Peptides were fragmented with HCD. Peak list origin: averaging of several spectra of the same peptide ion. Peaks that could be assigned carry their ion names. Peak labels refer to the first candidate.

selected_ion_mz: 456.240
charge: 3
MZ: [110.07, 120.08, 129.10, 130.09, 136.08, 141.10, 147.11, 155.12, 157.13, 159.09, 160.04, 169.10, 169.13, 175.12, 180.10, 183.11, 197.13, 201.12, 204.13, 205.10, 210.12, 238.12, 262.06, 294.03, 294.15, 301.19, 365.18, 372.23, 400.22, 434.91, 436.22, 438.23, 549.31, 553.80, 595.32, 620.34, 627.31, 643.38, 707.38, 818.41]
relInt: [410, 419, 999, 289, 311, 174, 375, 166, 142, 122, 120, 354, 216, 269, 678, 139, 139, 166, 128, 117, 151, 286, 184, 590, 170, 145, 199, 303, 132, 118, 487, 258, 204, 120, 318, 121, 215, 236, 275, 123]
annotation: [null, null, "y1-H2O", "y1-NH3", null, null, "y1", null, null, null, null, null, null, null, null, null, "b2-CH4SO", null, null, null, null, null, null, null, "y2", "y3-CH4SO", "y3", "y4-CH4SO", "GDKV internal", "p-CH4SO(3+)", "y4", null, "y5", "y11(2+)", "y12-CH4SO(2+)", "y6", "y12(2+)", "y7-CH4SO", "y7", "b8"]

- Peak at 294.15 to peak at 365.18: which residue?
  Between the peaks lies a gap of 71.03, matching alanine (A), for which the residue mass is 71.04.

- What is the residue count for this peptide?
  Length: 13 residues.

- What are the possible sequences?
  LM(ox)GDKVSAIAAM(ox)K
Confidence in the match: 0.99

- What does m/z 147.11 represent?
  You are looking at y1 at m/z 147.11, which corresponds to the last residue (K), charge 1+.

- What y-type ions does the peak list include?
  y1, y2, y3, y4, y5, y6, y7, y11 and y12.

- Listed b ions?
  b8.